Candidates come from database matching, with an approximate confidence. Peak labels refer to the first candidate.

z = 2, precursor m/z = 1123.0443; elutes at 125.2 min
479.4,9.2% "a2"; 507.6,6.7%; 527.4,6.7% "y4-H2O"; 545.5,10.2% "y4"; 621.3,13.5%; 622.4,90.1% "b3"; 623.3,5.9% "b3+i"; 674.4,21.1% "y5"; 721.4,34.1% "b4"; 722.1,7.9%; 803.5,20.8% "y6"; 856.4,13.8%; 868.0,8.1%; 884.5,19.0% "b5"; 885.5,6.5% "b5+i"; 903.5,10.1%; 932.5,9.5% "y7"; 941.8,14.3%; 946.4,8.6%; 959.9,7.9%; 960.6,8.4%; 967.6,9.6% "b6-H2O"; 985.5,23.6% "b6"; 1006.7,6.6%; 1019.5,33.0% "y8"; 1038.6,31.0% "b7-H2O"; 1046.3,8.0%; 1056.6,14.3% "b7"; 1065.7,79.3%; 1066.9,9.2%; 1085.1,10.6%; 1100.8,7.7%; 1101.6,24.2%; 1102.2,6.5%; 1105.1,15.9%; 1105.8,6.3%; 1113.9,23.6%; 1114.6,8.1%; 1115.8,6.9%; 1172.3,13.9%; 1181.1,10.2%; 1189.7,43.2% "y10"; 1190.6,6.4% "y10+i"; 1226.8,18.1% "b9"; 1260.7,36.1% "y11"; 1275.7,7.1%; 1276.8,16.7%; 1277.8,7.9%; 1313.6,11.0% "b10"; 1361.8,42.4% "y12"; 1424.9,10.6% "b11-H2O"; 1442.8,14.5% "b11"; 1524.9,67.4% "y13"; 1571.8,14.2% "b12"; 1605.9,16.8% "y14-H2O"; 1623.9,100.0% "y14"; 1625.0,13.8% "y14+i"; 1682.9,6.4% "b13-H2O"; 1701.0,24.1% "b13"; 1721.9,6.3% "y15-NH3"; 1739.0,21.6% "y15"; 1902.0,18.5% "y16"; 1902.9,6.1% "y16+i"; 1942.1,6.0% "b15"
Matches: {"[TMT6plex]-NYDVYTAGLSEEEQLER": "99%"}
Elemental formula: C94[13C]4H150N23[15N]O36; Precursor error: -0.4 ppm; Explained intensity: 69%; Cleavages seen: 13 of 16; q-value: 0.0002; Protein's organism: Mus musculus; Observed mass: 2244.074 Da; Order not fixed by the main ion series: G8-L9, Q14-L15, E16-R17

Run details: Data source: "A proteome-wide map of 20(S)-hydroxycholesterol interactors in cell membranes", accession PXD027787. The sample under study is from Mus musculus. The peptides result from digestion with trypsin. Method used for fragmentation: CID. Expect fragment mass errors of up to 0.5 m/z.